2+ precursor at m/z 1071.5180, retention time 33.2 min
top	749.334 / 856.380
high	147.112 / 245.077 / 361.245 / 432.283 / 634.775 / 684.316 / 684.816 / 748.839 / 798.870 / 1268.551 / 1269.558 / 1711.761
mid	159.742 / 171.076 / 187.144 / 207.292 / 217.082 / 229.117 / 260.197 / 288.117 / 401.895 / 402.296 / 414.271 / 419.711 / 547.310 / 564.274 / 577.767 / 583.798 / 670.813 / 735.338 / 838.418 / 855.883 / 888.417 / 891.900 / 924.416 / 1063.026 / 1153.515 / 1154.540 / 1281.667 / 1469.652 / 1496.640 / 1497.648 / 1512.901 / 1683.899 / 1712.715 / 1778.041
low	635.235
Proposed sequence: DEADSTLRQHDVEVDATLK
How sure: 0.99
Modified residues: none | Monoisotopic mass: 2141.0237 Da | Precursor error: -1.0 ppm | Explained intensity: 50% | Bonds covered: 11 of 18 | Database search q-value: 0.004 | From protein: Collagen alpha-1(II) chain (Col2a1, P05539) | Residues: 1174-1192 | Residues whose order the peaks leave open: D1-E2, A3-R8, Q9-H10
Annotation:
147.112  y1
217.082  a2
229.117  internal VE
245.077  b2
260.197  y2
288.117  a3
361.245  y3
414.271  y4-H2O
432.283  y4
547.310  y5
634.775  b11++
684.316  b12++
684.816  b12++ iso1
748.839  b13++
855.883  b15++
888.417  b8
1153.515  b10
1268.551  b11
1269.558  b11 iso1
1496.640  b13
1497.648  b13 iso1

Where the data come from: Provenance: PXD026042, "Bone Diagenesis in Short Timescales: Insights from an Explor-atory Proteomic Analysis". The sample was sourced from Rattus rattus. The sample: material: limb bone; extract: acid-insoluble guanidine hydrochloride extract. The peptides result from digestion with trypsin. Measured on Q Exactive HF.